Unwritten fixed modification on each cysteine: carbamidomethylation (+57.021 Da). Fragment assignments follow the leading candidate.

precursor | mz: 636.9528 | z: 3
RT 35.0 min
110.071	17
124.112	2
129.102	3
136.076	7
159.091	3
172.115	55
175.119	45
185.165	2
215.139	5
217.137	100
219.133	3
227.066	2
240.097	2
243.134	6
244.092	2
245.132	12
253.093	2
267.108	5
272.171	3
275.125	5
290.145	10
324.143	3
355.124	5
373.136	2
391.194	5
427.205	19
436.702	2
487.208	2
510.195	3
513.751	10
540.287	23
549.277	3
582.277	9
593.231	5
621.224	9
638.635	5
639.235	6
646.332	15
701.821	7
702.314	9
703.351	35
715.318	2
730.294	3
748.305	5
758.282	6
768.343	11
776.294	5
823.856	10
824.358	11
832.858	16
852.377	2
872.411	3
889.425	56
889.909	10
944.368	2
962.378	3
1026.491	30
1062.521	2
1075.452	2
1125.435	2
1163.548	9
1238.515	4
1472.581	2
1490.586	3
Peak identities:
y1+ +R 175.119
y2+ +D 290.145
y3+ +H 427.205
y4+ +L 540.287
y5+ +Y 703.351
y6+ +W 889.425
y7+ +H 1026.491
y7++ 513.751
y8+ +H 1163.548
y8++ 582.277
y11++ +DQE 768.343
y12++ +Q[Deamidated] 832.858
b2+ +ML 245.132
y6-NH3+ 872.411
y6-NH3++ 436.702
y10-H2O++ 701.821
y10-NH3++ 702.314
y12-H2O++ 823.856
y12-NH3++ 824.358
a2+ 217.137
internal LQ[Deamidated]-CO 215.139
internal LQ[Deamidated] 243.134
internal DQ 244.092
internal HD 253.093
internal EH 267.108
internal HH 275.125
internal HW 324.143
internal Q[Deamidated]DQ 373.136
internal HWY 487.208
internal DQEH 510.195
imm H 110.071
imm Y 136.076
imm W 159.091
Likeliest peptide: MLQ[Deamidated]DQEHHWYLHDR (probable)
Mods: deamidation on Q3 | Matched intensity: 73% | Cleavages seen: 10 of 13 | Source protein: Kallistatin (SERPINA4, P29622) | Protein positions: 246-259 | Taxon: Homo sapiens | Order not fixed by the main ion series: M1-L2, D4-E6

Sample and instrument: Taxon: Homo sapiens. Fragment ions were generated by HCD.